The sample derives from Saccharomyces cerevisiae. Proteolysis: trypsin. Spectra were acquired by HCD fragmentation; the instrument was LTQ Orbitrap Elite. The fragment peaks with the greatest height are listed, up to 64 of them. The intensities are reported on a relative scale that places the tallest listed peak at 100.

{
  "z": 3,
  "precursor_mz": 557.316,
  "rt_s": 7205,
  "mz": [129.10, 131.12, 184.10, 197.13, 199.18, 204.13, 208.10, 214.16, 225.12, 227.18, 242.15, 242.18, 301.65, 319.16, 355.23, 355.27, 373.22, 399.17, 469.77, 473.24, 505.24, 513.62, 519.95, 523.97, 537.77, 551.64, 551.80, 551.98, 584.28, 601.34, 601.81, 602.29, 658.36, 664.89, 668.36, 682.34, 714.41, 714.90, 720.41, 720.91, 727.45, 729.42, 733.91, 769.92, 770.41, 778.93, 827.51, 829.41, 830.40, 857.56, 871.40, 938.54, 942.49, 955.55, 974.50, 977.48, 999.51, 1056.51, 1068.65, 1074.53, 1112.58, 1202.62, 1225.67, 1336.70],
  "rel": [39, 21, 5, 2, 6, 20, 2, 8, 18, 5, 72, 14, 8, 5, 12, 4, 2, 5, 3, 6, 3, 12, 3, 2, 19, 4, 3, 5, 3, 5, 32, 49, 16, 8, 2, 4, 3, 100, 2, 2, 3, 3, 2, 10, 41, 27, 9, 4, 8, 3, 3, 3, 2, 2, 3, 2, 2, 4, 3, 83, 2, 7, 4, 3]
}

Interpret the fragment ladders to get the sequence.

A precursor at m/z 557.316 with charge 3+ means a neutral mass of 1668.926 Da.

In the y series, reading runs from the C-terminus and begins at water plus a proton (19.018):
y2 204.13: +185.11 = a gap consistent with G + K
y3 319.16: +115.03 = D
y4 505.24: +186.08 = W
y5 602.29: +97.05 = P
y(n) 830.40: +228.11 = a gap consistent with D + L/I, or E + V, or M + P
y(n) 977.48: +147.08 = F
y(n) 1074.53: +97.05 = P
y(n) 1202.62: +128.09 = K
Remaining mass between the last y ion and MH+: 467.31 = unidentified residues

b series (read from the N-terminus; start 1.007, a proton):
b2 242.15: +241.14 = a gap consistent with L/I + Q
b3 355.23: +113.08 = L/I
b(n) 1068.65: +713.42 = unidentified residues

The complement of y 1202.62 lies 113.09 from b 355.23: L/I

Partial sequence: <241.14>LLKPF<228.11>PWD<185.11>. I and L are not distinguished.

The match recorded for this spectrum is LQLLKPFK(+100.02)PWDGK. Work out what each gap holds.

241.14: LQ, 241.143 by calculation
228.11: K(+100.02), 228.111 by calculation
185.11: GK, 185.116 by calculation
Calculated mass 1668.924 Da; observed 1668.926 Da.

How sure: 99%
Labelled peaks:
m/z 714.90: y11^2
m/z 1074.53: y8
m/z 242.15: b2
m/z 602.29: y5
m/z 770.41: y12-NH3^2
m/z 129.10: y1-H2O
m/z 601.81: y9^2
m/z 778.93: y12^2
m/z 204.13: y2
m/z 537.77: y8^2
m/z 225.12: b2-NH3
m/z 658.36: y10^2
m/z 355.23: b3
m/z 769.92: y12-H2O^2
m/z 214.16: a2
m/z 830.40: y6
m/z 301.65: y5^2
m/z 1202.62: y9
m/z 473.24: int. PFK(+100.02)
m/z 199.18: int. LL-CO
m/z 319.16: y3
m/z 227.18: int. LL
m/z 399.17: int. PWD
m/z 601.34: int. KPFK(+100.02)
m/z 551.98: prec-NH3^3+i
m/z 355.27: int. LLK
m/z 551.64: prec-NH3^3
m/z 1056.51: y8-H2O
m/z 871.40: int. PFK(+100.02)PWD
m/z 1068.65: b8
m/z 584.28: y5-H2O
m/z 505.24: y4
m/z 977.48: y7
m/z 373.22: int. KPF
m/z 733.91: b11^2